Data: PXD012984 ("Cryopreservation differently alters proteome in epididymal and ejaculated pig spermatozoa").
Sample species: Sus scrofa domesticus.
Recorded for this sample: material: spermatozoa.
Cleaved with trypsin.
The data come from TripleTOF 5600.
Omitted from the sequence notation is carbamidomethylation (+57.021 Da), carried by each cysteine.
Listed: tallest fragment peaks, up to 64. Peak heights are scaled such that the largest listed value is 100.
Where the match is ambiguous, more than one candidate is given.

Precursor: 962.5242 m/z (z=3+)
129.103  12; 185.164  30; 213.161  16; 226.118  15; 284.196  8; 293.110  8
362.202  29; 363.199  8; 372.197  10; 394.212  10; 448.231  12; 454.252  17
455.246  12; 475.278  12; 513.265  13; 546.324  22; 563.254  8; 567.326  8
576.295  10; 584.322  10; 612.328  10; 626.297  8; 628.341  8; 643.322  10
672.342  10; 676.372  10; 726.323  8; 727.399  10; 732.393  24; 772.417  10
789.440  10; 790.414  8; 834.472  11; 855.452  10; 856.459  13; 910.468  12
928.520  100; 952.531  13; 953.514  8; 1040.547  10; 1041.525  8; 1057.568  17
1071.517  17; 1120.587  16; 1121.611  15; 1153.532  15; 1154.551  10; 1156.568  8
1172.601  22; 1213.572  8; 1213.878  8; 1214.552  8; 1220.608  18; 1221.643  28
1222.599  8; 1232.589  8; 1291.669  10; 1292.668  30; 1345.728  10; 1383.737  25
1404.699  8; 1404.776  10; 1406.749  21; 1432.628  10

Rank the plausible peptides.
VIADNVKDWNKVVLAYEPVWAIGTGK (prob. 0.99)

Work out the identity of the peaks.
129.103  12 y1-H2O; 185.164  30 a2; 213.161  16 b2; 226.118  15 unassigned; 284.196  8 b3; 293.110  8 internal YE
362.202  29 y4; 363.199  8 unassigned; 372.197  10 unassigned; 394.212  10 unassigned; 448.231  12 unassigned; 454.252  17 unassigned
455.246  12 unassigned; 475.278  12 unassigned; 513.265  13 b5; 546.324  22 y6; 563.254  8 unassigned; 567.326  8 internal PVWAI
576.295  10 unassigned; 584.322  10 unassigned; 612.328  10 b6; 626.297  8 unassigned; 628.341  8 unassigned; 643.322  10 unassigned
672.342  10 unassigned; 676.372  10 unassigned; 726.323  8 unassigned; 727.399  10 unassigned; 732.393  24 y7; 772.417  10 unassigned
789.440  10 b14-NH3²⁺; 790.414  8 unassigned; 834.472  11 unassigned; 855.452  10 b8; 856.459  13 unassigned; 910.468  12 unassigned
928.520  100 y9; 952.531  13 unassigned; 953.514  8 unassigned; 1040.547  10 y10-NH3; 1041.525  8 b9; 1057.568  17 y10
1071.517  17 unassigned; 1120.587  16 unassigned; 1121.611  15 unassigned; 1153.532  15 unassigned; 1154.551  10 unassigned; 1156.568  8 unassigned
1172.601  22 unassigned; 1213.572  8 unassigned; 1213.878  8 unassigned; 1214.552  8 unassigned; 1220.608  18 y11; 1221.643  28 unassigned
1222.599  8 unassigned; 1232.589  8 unassigned; 1291.669  10 y12; 1292.668  30 y23-H2O²⁺; 1345.728  10 unassigned; 1383.737  25 unassigned
1404.699  8 unassigned; 1404.776  10 y13; 1406.749  21 unassigned; 1432.628  10 unassigned

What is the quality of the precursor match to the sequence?
Theory gives m/z 962.5235; the error is then +0.7 ppm.